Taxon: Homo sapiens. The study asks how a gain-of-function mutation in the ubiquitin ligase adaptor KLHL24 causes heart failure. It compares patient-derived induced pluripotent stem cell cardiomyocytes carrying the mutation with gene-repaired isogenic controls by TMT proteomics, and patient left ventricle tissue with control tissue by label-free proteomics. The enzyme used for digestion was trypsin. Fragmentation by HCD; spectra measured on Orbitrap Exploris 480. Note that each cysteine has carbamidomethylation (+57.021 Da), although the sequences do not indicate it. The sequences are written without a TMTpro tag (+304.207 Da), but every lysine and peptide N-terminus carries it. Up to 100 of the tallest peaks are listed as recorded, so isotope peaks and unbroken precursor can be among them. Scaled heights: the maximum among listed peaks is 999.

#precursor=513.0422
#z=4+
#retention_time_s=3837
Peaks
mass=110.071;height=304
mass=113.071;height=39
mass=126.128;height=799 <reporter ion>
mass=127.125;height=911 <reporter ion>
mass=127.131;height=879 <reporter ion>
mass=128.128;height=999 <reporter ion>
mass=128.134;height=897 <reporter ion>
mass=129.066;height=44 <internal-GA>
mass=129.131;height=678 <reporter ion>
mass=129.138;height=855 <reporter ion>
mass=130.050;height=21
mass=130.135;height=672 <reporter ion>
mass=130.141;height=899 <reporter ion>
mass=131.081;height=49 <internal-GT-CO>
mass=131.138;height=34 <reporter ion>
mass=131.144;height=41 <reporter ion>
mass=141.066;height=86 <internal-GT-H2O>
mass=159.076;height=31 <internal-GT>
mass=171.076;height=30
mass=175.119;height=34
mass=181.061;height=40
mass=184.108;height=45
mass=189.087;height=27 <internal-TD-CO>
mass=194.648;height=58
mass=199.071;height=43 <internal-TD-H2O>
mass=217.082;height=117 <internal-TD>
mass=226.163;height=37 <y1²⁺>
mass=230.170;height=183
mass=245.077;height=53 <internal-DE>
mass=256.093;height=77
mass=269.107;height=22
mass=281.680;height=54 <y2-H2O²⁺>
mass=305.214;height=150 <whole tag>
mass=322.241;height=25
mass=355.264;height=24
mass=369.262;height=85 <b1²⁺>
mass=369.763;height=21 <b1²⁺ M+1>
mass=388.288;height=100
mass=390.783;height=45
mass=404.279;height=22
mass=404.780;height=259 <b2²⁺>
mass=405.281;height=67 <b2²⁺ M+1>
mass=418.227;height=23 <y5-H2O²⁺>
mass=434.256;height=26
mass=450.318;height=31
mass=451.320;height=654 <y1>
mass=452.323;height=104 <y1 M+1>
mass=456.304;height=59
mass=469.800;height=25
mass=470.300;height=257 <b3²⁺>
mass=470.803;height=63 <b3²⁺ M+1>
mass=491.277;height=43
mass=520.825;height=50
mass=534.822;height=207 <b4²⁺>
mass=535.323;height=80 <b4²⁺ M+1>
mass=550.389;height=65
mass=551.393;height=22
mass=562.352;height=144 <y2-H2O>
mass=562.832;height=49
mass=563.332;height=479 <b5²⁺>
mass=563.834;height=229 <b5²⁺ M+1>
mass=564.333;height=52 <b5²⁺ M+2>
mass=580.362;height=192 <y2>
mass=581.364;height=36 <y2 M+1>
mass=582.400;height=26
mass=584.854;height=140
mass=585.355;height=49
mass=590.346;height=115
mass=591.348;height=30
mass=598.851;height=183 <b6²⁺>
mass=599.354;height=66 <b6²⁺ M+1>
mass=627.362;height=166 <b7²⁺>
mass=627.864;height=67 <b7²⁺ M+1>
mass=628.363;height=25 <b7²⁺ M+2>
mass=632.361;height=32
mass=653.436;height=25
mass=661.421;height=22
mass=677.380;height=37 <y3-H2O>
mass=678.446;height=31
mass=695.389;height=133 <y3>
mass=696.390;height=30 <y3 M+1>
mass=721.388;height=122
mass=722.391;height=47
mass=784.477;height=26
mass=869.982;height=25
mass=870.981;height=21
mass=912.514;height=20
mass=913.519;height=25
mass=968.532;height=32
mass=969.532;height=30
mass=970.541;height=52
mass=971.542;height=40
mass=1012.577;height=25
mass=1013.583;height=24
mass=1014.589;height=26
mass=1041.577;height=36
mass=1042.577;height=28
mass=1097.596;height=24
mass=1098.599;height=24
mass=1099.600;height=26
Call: KAMEGAGTDEK (confident, 99%)
Formula: C69[13C]21H152N16[15N]6O28S
Error: +0.2 ppm
Intensity explained: 82%
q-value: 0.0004
Taxon: Homo sapiens
Neutral mass: 2048.140 Da